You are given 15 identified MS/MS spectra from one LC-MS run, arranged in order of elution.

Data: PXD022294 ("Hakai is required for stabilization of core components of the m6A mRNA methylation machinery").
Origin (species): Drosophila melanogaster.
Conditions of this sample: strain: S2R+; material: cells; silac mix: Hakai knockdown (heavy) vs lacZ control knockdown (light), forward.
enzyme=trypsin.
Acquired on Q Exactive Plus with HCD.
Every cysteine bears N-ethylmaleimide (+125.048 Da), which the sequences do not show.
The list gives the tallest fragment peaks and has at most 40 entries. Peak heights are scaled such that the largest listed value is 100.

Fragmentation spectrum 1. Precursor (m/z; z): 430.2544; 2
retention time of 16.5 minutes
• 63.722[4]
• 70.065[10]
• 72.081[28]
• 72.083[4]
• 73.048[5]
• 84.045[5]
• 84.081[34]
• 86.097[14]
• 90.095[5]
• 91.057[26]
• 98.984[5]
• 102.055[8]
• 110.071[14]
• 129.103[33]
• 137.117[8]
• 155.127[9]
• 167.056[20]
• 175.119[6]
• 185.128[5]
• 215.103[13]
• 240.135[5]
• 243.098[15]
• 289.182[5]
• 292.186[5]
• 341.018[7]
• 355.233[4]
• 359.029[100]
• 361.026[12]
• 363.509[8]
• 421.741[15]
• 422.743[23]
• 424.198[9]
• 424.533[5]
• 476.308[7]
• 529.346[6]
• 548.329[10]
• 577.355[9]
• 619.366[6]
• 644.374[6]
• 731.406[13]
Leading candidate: KSDALAVR - 99%
Mods: none
Bond coverage: 4 of 7
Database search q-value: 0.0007
From protein: Puff-specific protein Bx42 (Bx42, P39736)
Ions assigned: 72.081 imm(V) | 84.081 imm(K-NH3) | 86.097 imm(L/I) | 175.119 y1 | 421.741 parent-NH3^2+ | 529.346 y5 | 644.374 y6 | 731.406 y7

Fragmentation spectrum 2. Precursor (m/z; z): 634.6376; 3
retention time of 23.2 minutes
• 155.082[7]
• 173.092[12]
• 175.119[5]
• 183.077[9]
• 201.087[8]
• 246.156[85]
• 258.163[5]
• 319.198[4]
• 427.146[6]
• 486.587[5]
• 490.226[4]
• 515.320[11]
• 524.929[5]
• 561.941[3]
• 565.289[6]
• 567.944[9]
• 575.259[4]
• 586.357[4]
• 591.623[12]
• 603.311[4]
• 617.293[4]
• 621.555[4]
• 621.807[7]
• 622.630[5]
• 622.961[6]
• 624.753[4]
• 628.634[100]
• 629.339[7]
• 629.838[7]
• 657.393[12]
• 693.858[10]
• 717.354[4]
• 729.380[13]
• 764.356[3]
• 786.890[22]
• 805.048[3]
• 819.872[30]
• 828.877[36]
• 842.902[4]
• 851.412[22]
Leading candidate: EAEDAEKRQQNLEDAR - 99%
Mods: none
Bond coverage: 12 of 15
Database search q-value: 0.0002
From protein: Asparagine--tRNA ligase, cytoplasmic (AsnRS, Q9V434)
Ions assigned: 173.092 a2 | 175.119 y1 | 183.077 b2-H2O | 201.087 b2 | 246.156 y2 | 427.146 b4-H2O | 490.226 y4 | 524.929 y13^3+ | 565.289 y9^2+ | 567.944 y14^3+ | 591.623 y15^3+ | 603.311 y5 | 628.634 parent-H2O^3+ | 629.339 y10^2+ | 629.838 y10^2+ M+1 | 693.858 y11^2+ | 717.354 y6 | 729.380 y12^2+ | 786.890 y13^2+ | 819.872 b14-H2O^2+ | 828.877 b14^2+ | 842.902 y14-NH3^2+ | 851.412 y14^2+

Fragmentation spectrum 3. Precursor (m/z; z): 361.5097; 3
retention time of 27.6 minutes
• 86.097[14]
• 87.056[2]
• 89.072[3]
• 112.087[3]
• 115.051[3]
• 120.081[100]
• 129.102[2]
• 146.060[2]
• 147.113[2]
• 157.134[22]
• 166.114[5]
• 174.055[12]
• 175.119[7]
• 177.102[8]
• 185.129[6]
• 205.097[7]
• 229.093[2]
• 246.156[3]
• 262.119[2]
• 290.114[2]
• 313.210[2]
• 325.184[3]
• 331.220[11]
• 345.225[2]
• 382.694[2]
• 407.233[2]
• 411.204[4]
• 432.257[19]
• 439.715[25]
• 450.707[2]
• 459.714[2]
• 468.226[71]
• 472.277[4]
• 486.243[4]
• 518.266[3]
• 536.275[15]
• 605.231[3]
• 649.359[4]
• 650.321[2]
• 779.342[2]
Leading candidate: FGGGGGFGDRR - 99%
Mods: none
Bond coverage: 6 of 10
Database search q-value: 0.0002
From protein: ATP-dependent RNA helicase p62 (Rm62, P19109)
Ions assigned: 87.056 internal-GG-CO | 112.087 imm(R-NH3) | 115.051 internal-GG | 120.081 imm(F) | 166.114 y2^2+ | 175.119 y1 | 177.102 a2 | 205.097 b2 | 229.093 internal-GGGG | 262.119 b3 | 313.210 y2-H2O | 331.220 y2 | 382.694 y7^2+ | 411.204 y8^2+ | 439.715 y9^2+ | 459.714 y10-NH3^2+ | 468.226 y10^2+ | 486.243 y4-NH3

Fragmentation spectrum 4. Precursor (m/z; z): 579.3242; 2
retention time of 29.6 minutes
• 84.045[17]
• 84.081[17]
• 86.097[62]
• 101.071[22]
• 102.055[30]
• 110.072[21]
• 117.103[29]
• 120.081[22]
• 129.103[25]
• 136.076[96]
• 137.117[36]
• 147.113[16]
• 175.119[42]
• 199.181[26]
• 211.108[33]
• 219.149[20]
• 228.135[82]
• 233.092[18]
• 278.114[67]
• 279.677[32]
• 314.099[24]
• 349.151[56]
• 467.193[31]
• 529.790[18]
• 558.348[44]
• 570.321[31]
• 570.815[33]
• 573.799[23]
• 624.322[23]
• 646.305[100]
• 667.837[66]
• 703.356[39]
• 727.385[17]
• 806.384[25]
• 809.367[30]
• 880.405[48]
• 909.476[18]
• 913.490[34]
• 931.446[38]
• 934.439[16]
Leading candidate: VQSVADLNRR - 90%
Mods: none
Bond coverage: 4 of 9
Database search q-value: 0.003
From protein: Zinc finger protein ZPR1 (Zpr1, Q9W379)
Ions assigned: 84.045 imm(Q-NH3) | 86.097 imm(L/I) | 101.071 imm(Q) | 175.119 y1 | 211.108 b2-NH3 | 228.135 b2 | 529.790 y9^2+ | 558.348 y4 | 570.321 parent-H2O^2+ | 570.815 parent-NH3^2+ | 727.385 y6-NH3 | 913.490 y8-NH3

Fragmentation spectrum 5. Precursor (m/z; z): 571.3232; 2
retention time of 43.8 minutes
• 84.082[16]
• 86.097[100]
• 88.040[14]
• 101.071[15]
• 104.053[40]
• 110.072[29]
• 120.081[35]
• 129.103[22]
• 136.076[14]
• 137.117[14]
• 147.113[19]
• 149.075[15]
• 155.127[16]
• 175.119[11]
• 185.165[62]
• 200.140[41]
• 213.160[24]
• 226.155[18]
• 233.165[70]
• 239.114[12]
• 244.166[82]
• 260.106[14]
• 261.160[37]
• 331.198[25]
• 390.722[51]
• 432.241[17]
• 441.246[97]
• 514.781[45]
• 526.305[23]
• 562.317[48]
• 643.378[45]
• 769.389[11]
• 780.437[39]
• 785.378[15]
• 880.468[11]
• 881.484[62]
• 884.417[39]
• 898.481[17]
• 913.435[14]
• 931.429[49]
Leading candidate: LFTHAQLSPK - 99%
Mods: none
Bond coverage: 7 of 9
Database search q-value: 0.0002
From protein: Protein ROP (Rop, Q07327)
Ions assigned: 84.082 imm(K-NH3) | 86.097 imm(L/I) | 101.071 imm(Q) | 110.072 imm(H) | 120.081 imm(F) | 129.103 y1-H2O | 147.113 y1 | 226.155 y2-H2O | 233.165 a2 | 239.114 internal-TH | 244.166 y2 | 261.160 b2 | 331.198 y3 | 390.722 y7^2+ | 432.241 y8-H2O^2+ | 441.246 y8^2+ | 514.781 y9^2+ | 562.317 parent-H2O^2+ | 643.378 y6 | 780.437 y7 | 880.468 b8-H2O | 881.484 y8 | 898.481 b8

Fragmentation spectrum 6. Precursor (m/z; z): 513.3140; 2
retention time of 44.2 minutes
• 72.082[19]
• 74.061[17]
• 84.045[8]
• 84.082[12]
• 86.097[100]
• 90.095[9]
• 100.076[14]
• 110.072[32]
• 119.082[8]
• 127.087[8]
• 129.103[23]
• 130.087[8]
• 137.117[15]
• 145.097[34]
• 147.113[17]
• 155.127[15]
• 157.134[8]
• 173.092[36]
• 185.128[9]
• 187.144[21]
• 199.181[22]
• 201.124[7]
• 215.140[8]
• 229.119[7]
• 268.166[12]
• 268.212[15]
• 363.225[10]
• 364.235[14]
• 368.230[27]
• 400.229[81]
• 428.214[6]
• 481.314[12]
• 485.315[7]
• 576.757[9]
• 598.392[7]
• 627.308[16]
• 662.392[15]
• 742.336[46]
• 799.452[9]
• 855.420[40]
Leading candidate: LIHGVLVM[+15.9949]K - 90%
Mods: oxidation on M8
Bond coverage: 3 of 8
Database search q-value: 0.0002
From protein: Integrator complex subunit 11 (IntS11, Q9VAH9)
Ions assigned: 72.082 imm(V) | 84.082 imm(K-NH3) | 86.097 imm(L/I) | 110.072 imm(H) | 129.103 y1-H2O | 130.087 y1-NH3 | 147.113 y1 | 199.181 a2 | 364.235 b3 | 368.230 y7-CH4SO^2+ | 400.229 y7^2+ | 481.314 parent-CH4SO^2+ | 598.392 y6-CH4SO | 662.392 y6 | 799.452 y7

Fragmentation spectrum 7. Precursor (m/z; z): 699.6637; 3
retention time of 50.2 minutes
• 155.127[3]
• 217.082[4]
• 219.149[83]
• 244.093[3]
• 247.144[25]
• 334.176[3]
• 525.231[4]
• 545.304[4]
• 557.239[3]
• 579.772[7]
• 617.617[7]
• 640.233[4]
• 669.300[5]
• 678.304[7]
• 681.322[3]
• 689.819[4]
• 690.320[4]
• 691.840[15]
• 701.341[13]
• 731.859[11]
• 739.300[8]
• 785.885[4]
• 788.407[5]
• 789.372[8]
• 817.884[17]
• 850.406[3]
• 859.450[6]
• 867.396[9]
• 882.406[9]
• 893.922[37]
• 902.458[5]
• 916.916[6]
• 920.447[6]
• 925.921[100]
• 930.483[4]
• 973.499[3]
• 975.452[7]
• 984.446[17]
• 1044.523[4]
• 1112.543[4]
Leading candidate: FVSEGDGGHVKPTTFTM[+15.9949]RD - 90%
Mods: oxidation on M17
Bond coverage: 8 of 18
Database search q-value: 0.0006
From protein: Programmed cell death protein 4 (Pdcd4, Q9VY91)
Ions assigned: 217.082 internal-SE | 219.149 a2 | 247.144 b2 | 334.176 b3 | 617.617 y17^3+ | 731.859 y13^2+ | 785.885 y15-CH4SO^2+ | 789.372 y14^2+ | 817.884 y15^2+ | 850.406 y16-CH4SO^2+ | 882.406 y16^2+ | 893.922 y17-CH4SO^2+ | 916.916 y17-H2O^2+ | 920.447 y8-CH4SO | 925.921 y17^2+ | 975.452 y18^2+ | 984.446 y8 | 1112.543 y9

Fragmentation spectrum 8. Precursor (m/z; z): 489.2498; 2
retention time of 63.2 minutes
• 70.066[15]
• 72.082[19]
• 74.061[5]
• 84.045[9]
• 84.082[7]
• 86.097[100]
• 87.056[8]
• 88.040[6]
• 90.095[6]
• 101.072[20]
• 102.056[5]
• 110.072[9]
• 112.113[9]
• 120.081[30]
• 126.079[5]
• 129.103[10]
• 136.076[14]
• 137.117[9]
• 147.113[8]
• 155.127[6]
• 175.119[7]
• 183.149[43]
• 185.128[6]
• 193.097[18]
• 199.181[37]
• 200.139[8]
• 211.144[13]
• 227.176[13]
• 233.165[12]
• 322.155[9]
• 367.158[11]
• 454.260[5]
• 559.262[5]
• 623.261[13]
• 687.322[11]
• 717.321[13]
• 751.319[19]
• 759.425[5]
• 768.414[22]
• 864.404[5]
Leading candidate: ILQWDM[+15.9949]R - 99%
Mods: oxidation on M6
Bond coverage: 5 of 6
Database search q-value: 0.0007
From protein: Telomerase Cajal body protein 1 homolog (WDR79, Q6NL34)
Ions assigned: 84.045 imm(Q-NH3) | 86.097 imm(L/I) | 88.040 imm(D) | 101.072 imm(Q) | 175.119 y1 | 199.181 a2 | 227.176 b2 | 322.155 y2 | 367.158 y5-H2O^2+ | 559.262 y4-CH4SO | 623.261 y4 | 687.322 y5-CH4SO | 751.319 y5 | 864.404 y6

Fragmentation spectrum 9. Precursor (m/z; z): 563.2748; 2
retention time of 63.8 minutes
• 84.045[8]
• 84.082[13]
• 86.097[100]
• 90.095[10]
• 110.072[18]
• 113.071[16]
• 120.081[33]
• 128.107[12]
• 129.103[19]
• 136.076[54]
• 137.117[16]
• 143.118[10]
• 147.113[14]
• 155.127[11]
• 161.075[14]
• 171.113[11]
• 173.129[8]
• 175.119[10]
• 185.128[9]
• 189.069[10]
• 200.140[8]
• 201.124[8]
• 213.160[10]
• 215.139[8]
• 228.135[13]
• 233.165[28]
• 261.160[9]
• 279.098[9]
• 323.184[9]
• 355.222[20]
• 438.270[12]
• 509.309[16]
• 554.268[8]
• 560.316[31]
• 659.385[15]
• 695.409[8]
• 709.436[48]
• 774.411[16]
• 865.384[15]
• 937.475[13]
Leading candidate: GMYDVGLQSR - 99%
Mods: none
Bond coverage: 5 of 9
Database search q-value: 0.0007
From protein: UDP-N-acetylglucosamine diphosphorylase (mmy, Q8IGT8)
Ions assigned: 84.045 imm(Q-NH3) | 86.097 imm(L/I) | 136.076 imm(Y) | 161.075 a2 | 175.119 y1 | 189.069 b2 | 554.268 parent-H2O^2+ | 560.316 y5 | 659.385 y6 | 774.411 y7 | 937.475 y8

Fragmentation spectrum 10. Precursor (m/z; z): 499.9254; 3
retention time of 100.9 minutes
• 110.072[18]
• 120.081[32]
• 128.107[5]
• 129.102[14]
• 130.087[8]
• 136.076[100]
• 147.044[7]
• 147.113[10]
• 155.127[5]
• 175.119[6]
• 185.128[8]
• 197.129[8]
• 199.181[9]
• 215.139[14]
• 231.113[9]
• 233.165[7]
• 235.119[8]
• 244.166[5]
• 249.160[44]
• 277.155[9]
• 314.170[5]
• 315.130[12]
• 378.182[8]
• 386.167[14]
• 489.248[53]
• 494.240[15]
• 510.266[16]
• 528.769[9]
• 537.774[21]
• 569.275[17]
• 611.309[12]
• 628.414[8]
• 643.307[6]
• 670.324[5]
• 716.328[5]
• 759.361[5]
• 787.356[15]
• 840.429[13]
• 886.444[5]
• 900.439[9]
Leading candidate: YLFPHGITPPCK - 99%
Mods: only the fixed ones
Bond coverage: 7 of 11
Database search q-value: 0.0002
Ions assigned: 110.072 imm(H) | 120.081 imm(F) | 129.102 y1-H2O | 130.087 y1-NH3 | 136.076 imm(Y) | 147.113 y1 | 197.129 internal-IT-H2O | 215.139 internal-IT | 235.119 internal-PH | 249.160 a2 | 277.155 b2 | 489.248 y8^2+ | 528.769 y9-H2O^2+ | 537.774 y9^2+ | 569.275 y4 | 611.309 y10^2+ | 670.324 y5 | 840.429 y7

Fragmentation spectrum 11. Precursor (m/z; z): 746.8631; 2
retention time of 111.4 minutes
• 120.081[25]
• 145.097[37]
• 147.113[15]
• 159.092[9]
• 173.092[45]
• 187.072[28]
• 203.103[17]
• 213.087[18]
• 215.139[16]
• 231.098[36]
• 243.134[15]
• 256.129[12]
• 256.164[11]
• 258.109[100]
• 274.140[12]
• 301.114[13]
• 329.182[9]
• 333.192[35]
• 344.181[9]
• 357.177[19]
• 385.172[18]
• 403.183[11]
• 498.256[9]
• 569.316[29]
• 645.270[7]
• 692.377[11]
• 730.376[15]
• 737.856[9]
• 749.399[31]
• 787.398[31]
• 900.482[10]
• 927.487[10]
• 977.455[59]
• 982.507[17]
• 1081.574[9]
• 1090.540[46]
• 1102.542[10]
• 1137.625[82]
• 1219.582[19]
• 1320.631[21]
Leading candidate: TATELCGPYVWK - 99%
Mods: only the fixed ones
Bond coverage: 8 of 11
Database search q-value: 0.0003
Ions assigned: 145.097 a2 | 147.113 y1 | 159.092 imm(W) | 173.092 b2 | 203.103 internal-TE-CO | 213.087 internal-TE-H2O | 215.139 internal-EL-CO | 231.098 internal-TE | 243.134 internal-EL | 256.129 b3-H2O | 274.140 b3 | 333.192 y2 | 344.181 internal-TEL | 385.172 b4-H2O | 403.183 b4 | 498.256 b5-H2O | 692.377 y5 | 737.856 parent-H2O^2+ | 749.399 y6 | 977.455 y7 | 1090.540 y8 | 1219.582 y9 | 1320.631 y10

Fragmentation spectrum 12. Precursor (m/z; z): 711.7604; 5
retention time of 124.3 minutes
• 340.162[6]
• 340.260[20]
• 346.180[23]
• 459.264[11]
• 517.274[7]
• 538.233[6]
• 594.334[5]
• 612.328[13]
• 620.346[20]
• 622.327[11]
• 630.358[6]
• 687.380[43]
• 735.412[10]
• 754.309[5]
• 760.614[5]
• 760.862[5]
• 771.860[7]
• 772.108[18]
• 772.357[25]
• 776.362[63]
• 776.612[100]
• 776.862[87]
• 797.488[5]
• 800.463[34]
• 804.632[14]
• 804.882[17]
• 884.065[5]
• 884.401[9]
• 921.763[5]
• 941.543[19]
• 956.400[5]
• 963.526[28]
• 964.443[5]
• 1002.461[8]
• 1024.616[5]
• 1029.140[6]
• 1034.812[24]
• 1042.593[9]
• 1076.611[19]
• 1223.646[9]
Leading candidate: LILLPNQINVHFIDKDGKETYM[+15.9949]TTTDYCK - 90%
Mods: oxidation on M22
Bond coverage: 9 of 28
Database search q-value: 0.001
From protein: Serine/threonine-protein kinase polo (polo, P52304)
Ions assigned: 340.260 b3 | 538.233 y3 | 754.309 y5 | 884.065 y21^3+ | 884.401 y21^3+ M+1 | 921.763 y22^3+ | 956.400 y7 | 964.443 y23^3+ | 1002.461 y24^3+ | 1034.812 y25^3+
Further peaks fit a co-eluting peptide: VVM[+15.9949]LYLGLDNIR (2+), giving 346.180 b3 | 459.264 b4 | 517.274 y4 | 622.327 b5 | 630.358 y5 | 687.380 y6 | 735.412 b6 | 800.463 y7 | 963.526 y8 | 1076.611 y9 | 1223.646 y10

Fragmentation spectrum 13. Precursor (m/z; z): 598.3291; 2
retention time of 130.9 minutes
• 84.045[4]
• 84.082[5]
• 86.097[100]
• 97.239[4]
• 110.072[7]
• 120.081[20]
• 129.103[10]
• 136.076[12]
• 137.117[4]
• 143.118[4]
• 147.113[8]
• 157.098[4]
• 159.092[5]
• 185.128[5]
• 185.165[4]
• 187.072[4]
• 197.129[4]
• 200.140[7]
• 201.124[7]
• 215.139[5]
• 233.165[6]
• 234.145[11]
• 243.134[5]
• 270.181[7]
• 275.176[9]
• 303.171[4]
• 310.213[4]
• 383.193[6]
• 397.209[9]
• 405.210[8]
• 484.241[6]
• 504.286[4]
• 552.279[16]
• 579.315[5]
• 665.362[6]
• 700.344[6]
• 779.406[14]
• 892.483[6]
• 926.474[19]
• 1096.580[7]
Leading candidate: VGIFNIFGSNK - 99%
Mods: none
Bond coverage: 8 of 10
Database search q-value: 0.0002
Ions assigned: 84.082 imm(K-NH3) | 86.097 imm(L/I) | 120.081 imm(F) | 129.103 a2 | 147.113 y1 | 157.098 b2 | 270.181 b3 | 405.210 y4 | 552.279 y5 | 665.362 y6 | 779.406 y7 | 926.474 y8 | 1096.580 y10

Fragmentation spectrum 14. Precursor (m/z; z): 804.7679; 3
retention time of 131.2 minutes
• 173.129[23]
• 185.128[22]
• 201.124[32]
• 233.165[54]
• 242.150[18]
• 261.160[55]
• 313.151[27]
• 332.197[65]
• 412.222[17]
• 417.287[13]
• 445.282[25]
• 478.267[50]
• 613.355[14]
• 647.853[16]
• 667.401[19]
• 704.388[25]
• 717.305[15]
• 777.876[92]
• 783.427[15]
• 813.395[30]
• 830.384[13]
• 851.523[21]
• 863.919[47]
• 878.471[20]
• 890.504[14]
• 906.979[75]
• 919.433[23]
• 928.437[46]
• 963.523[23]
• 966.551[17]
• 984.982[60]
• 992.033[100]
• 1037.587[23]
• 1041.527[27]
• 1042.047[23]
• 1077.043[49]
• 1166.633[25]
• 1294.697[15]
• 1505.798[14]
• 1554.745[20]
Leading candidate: AASTVGLGGTDLSGHVVGELLPYAK - 90%
Mods: none
Bond coverage: 7 of 24
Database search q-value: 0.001
Ions assigned: 201.124 y2-NH3 | 313.151 b4-H2O | 412.222 b5-H2O | 478.267 y4 | 613.355 y11^2+ | 878.471 y17^2+ | 890.504 y8 | 906.979 y18^2+ | 963.523 y19^2+ | 992.033 y20^2+

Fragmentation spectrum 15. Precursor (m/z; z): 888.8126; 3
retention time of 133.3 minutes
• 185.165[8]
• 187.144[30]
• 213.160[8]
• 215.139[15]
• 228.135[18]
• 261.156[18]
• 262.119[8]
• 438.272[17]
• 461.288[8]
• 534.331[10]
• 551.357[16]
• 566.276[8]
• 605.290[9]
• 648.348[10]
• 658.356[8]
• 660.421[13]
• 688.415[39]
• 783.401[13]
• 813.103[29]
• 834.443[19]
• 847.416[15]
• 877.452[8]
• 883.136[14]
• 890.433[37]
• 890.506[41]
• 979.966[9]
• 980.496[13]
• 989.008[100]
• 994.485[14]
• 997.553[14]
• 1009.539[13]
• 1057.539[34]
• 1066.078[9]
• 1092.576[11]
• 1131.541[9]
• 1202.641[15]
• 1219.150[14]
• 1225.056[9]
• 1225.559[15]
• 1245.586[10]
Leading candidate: LNPLLHPPDPIVINHFIESGAENK - 90%
Mods: none
Bond coverage: 11 of 23
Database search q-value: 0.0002
From protein: Brahma-associated protein of 60 kDa (Bap60, Q9VYG2)
Ions assigned: 185.165 internal-IV-CO | 213.160 internal-IV | 228.135 b2 | 261.156 y2 | 438.272 b4 | 461.288 internal-PLLH | 534.331 b5-NH3 | 551.357 b5 | 566.276 y10^2+ | 605.290 y6 | 660.421 a6 | 688.415 b6 | 813.103 y22^3+ | 834.443 y15^2+ | 847.416 y8 | 883.136 parent-NH3^3+ | 980.496 y18-NH3^2+ | 989.008 y18^2+ | 994.485 y9 | 997.553 b9 | 1057.539 y19^2+ | 1131.541 y10 | 1202.641 b22^2+ | 1219.150 y22^2+ | 1245.586 y11